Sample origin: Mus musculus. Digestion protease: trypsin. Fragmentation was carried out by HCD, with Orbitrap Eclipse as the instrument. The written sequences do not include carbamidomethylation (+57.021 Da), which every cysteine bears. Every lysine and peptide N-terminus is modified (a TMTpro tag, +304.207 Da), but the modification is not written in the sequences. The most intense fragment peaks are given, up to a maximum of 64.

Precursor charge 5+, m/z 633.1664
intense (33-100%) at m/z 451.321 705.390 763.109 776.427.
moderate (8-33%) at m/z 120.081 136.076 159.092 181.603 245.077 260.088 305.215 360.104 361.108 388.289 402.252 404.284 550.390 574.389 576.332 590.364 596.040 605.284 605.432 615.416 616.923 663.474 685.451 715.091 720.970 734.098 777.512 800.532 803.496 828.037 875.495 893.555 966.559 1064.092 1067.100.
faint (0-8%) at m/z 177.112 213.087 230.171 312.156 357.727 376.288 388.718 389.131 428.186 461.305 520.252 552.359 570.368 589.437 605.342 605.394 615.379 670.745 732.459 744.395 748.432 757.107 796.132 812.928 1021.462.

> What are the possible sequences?
VWDAVSGDELMTLAHKHIVK
Chance of being right: 99%
Runners-up: none in contention

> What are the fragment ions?
immonium W at 159.092, int DE at 245.077, int SGD at 260.088, whole tag at 305.215, a1 at 376.288, int SGDE at 389.131, b1 at 404.284, y1 at 451.321, y2 at 550.390, y9+++ at 552.359, int HK at 570.368, b2 at 590.364, y10+++ at 596.040, y5++ at 616.923, y3 at 663.474, y6++ at 685.451, b3 at 705.390, y13+++ at 715.091, y7++ at 720.970, y14+++ at 734.098, a4 at 748.432, y15+++ at 763.109, b4 at 776.427, y8++ at 777.512, y16+++ at 796.132, y4 at 800.532, y9++ at 828.037, b5 at 875.495, y10++ at 893.555

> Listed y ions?
y1, y2, y3, y4, y5, y6, y7, y8, y9, y10, y13, y14, y15 and y16.